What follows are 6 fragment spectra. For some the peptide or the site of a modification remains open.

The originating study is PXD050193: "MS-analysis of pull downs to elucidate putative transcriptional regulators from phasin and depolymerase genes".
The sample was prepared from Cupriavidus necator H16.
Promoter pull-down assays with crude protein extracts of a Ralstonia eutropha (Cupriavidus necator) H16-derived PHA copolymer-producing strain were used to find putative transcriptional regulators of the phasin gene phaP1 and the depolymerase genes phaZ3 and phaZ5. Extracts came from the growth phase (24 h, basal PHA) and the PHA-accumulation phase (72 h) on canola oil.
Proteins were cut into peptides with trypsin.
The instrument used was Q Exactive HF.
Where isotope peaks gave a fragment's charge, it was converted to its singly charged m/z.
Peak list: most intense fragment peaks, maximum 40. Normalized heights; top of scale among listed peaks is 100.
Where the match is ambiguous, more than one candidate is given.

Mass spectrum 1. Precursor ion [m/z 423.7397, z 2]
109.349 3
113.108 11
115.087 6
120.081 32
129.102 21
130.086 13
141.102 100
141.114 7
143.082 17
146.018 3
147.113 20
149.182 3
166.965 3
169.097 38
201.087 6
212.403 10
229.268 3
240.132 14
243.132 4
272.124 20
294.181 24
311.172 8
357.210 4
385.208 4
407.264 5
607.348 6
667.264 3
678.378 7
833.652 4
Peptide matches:
1. (+26.02)-AAAAEIFK (0.90)
Precursor error: +0.2 ppm; Intensity explained: 86%; Protein's organism: Cupriavidus necator; Order not shown by the fragments: A1-A2
Interpreted peaks:
115.087  int. AA-CO
120.081  immonium F
129.102  y_1-H2O+
130.086  y_1-NH3+
141.102  a_2+
143.082  int. AA
147.113  y_1+
169.097  b_2+
201.087  int. AE
240.132  b_3+
243.132  int. EI
272.124  int. AAE
294.181  y_2+
311.172  b_4+
385.208  int. AAEI
407.264  y_3+
607.348  y_5+
678.378  y_6+

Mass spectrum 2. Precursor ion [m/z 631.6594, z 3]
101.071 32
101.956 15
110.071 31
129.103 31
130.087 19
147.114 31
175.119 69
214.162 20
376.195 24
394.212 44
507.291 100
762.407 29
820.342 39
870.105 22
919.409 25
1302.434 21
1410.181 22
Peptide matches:
1. (+42.01)-ITHIPTGIVVQC(+57.02)QNDR (0.40)
Interpreted peaks:
101.071  immonium Q
110.071  immonium H
175.119  y_1+
376.195  b_3-H2O+
394.212  b_3+
507.291  b_4+
762.407  b_7+
820.342  y_6+
919.409  y_7+

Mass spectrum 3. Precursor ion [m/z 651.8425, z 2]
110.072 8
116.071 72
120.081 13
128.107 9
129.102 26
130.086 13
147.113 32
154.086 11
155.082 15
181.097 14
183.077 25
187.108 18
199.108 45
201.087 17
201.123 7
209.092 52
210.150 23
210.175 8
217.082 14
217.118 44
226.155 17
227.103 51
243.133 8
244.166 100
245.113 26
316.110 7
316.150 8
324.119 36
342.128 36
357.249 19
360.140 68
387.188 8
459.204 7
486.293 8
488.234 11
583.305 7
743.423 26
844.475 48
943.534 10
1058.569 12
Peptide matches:
1. (+42.01)-TTDVTGSIELPK (0.90)
Precursor error: -0.8 ppm; Intensity explained: 68%; Protein's organism: Cupriavidus necator; Order not shown by the fragments: T1-T2, G6-I8
Interpreted peaks:
116.071  a_1+
129.102  y_1-H2O+
130.086  y_1-NH3+
147.113  y_1+
201.123  int. VT
217.082  int. TD
217.118  a_2+
226.155  y_2-H2O+
227.103  b_2-H2O+
243.133  int. IE
244.166  y_2+
245.113  b_2+
316.150  int. TDV
342.128  b_3-H2O+
357.249  y_3+
360.140  b_3+
387.188  int. GSIE
459.204  b_4+
486.293  y_4+
743.423  y_7+
844.475  y_8+
943.534  y_9+
1058.569  y_10+

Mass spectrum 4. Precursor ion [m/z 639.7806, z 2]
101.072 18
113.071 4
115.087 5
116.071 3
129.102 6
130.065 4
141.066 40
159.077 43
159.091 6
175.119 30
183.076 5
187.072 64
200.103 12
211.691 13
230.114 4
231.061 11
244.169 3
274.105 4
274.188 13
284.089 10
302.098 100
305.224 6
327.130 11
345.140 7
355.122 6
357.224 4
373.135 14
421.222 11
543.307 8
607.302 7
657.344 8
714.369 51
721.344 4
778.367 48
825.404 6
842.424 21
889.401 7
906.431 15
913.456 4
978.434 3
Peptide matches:
1. ADDAQGNWM(+15.99)VR (0.99)
Precursor error: +0.6 ppm; Intensity explained: 82%; Protein's organism: Cupriavidus necator; Order not shown by the fragments: A1-D2
Interpreted peaks:
101.072  immonium Q
159.077  a_2+
159.091  immonium W
175.119  y_1+
187.072  b_2+
200.103  int. AQ
231.061  int. DD
274.105  a_3+
274.188  y_2+
284.089  b_3-H2O+
302.098  b_3+
345.140  a_4+
355.122  b_4-H2O+
357.224  y_3-CH4SO+
373.135  b_4+
421.222  y_3+
543.307  y_4-CH4SO+
607.302  y_4+
657.344  y_5-CH4SO+
714.369  y_6-CH4SO+
721.344  y_5+
778.367  y_6+
842.424  y_7-CH4SO+
889.401  y_7-NH3+
906.431  y_7+

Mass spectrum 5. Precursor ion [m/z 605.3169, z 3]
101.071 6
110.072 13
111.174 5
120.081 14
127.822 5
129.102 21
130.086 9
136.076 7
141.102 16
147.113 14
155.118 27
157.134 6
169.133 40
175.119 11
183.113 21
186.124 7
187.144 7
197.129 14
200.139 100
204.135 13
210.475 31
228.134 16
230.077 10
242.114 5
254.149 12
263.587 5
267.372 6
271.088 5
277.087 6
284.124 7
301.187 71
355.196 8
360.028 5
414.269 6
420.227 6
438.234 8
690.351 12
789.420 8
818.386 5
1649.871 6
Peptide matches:
1. NIPVGTTINN(+0.98)VEM(+15.99)LPGK (0.45)
2. NIPVGTTIN(+0.98)NVEM(+15.99)LPGK (0.45)
Protein's organism: Cupriavidus necator
Interpreted peaks for the leading candidate:
129.102  y_1-H2O+
130.086  y_1-NH3+
147.113  y_1+
169.133  int. PV-CO
186.124  y_2-H2O+
197.129  int. PV
200.139  a_2+
204.135  y_2+
228.134  b_2+
230.077  int. NN(+0.98)
254.149  int. PVG
277.087  int. EM(+15.99)
301.187  y_3+
355.196  int. PVGT
414.269  y_4+
690.351  y_6+
789.420  y_7+

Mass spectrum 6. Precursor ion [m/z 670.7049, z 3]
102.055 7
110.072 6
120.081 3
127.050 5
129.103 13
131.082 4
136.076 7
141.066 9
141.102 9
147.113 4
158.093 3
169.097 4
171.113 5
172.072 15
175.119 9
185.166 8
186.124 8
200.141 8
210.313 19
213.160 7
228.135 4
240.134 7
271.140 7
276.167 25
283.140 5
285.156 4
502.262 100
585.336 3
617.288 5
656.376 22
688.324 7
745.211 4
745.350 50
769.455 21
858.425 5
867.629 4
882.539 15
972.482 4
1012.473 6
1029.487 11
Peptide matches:
1. ASVNK(+57.02)VILVGNLGADPETR (0.45)
2. (+57.02)-ASVNKVILVGNLGADPETR (0.20)
The site of the modification is ambiguous.
Interpreted peaks for the leading candidate:
102.055  immonium E
131.082  a_2+
141.066  b_2-H2O+
158.093  y_1-NH3+
171.113  int. LG
172.072  int. GN
175.119  y_1+
185.166  int. VI-CO
200.141  int. NL-CO
213.160  int. VI
228.135  int. NL
240.134  b_3-H2O+
271.140  int. VGN
276.167  y_2+
285.156  int. GNL
502.262  y_4+
617.288  y_5+
656.376  b_6+
688.324  y_6+
745.350  y_7+
769.455  b_7+
858.425  y_8+
882.539  b_8+
972.482  y_9+
1012.473  y_10-NH3+
1029.487  y_10+